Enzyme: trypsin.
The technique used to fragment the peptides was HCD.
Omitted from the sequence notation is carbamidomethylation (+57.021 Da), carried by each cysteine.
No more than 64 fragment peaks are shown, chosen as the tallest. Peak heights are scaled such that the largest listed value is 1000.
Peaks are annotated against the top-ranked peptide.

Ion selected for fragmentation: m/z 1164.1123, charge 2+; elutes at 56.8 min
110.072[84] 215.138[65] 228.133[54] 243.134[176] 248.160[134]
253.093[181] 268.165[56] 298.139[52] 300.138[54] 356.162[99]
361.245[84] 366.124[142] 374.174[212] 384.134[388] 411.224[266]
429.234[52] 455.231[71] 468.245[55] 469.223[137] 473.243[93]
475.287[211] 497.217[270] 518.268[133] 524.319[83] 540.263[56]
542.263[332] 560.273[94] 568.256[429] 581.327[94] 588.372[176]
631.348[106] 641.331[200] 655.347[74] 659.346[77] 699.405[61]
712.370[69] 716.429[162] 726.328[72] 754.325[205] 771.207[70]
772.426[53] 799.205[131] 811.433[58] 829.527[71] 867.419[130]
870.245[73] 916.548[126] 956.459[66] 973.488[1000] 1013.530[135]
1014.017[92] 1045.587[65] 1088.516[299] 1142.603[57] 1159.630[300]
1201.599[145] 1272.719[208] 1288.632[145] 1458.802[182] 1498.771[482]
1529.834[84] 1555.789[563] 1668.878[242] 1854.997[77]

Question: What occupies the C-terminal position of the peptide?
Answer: R (arginine).

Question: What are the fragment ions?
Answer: a2 215.138, int(LN) 228.133, b2 243.134, int(LGP) 268.165, b3-H2O 356.162, b3 374.174, int(LSID) 429.234, b4-H2O 455.231, b4 473.243, y4 518.268, b5-H2O 542.263, b5 560.273, y5 631.348, b6-H2O 641.331, b6 659.346, b7 772.426, b8-H2O 811.433, y8-NH3 956.459, y8 973.488, y9 1088.516, y10 1201.599, y11 1288.632, y13 1498.771, y14 1555.789, y15 1668.878

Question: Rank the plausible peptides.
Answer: ELMVSVLGPLSIDPNMLNTQR, probability 0.99

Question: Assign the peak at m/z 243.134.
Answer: m/z 243.134 = b2; the first 2 residues (EL), charge 1+.